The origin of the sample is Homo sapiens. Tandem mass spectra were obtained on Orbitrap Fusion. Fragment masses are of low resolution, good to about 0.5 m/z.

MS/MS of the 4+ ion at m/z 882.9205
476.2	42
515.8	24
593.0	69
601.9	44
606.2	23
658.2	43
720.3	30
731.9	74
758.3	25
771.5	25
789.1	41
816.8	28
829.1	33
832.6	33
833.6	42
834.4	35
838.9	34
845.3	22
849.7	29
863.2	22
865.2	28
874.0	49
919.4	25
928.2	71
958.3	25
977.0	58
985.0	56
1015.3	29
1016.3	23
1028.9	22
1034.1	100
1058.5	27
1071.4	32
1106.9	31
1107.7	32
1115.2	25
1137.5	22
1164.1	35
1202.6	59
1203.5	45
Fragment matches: -
Rank 1: no confident match
Precursor neutral mass: 3527.653 Da